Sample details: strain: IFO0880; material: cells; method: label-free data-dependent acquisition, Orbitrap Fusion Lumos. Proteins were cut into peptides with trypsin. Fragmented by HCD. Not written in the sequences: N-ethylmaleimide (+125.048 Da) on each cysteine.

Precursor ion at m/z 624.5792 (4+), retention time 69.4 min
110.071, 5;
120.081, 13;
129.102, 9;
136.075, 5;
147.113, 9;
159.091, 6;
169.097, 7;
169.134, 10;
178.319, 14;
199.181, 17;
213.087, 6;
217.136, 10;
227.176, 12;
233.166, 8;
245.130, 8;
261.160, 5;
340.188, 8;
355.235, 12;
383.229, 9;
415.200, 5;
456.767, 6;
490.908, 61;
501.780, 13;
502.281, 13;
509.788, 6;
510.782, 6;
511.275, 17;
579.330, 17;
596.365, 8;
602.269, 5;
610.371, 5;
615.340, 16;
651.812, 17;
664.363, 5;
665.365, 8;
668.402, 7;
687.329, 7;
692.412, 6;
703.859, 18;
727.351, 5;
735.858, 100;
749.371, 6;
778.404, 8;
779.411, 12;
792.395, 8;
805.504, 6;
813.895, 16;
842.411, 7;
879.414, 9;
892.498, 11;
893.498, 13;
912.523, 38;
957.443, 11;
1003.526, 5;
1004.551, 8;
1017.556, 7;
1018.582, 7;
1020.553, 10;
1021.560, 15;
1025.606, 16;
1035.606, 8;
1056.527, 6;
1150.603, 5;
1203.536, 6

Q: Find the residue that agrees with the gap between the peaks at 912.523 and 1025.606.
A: Observed 113.083, residue mass 113.084, matched to leucine or isoleucine (L/I).

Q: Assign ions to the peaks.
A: 110.07 [imm. H], 120.08 [imm. F], 129.10 [y1-H2O], 147.11 [y1], 169.10 [int. PA], 217.14 [int. PF-CO], 233.17 [int. FL-CO], 245.13 [int. PF], 261.16 [int. FL], 340.19 [int. PEL], 383.23 [b7++], 415.20 [int. PAVM[+15.9949]], 456.77 [b8++], 490.91 [y14+++], 602.27 [y11++], 651.81 [y12++], 668.40 [b6], 687.33 [y13++], 703.86 [y14-CH4SO++], 727.35 [y14-NH3++], 735.86 [y14++], 792.40 [y15++], 842.41 [y8], 912.52 [b8], 957.44 [y9], 1025.61 [b9], 1056.53 [y10], 1203.54 [y11]

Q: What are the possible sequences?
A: ISKPELPFLPAVM[+15.9949]VDASHANSQK
Confidence in the match: confident, 99%
Other possibilities: nothing close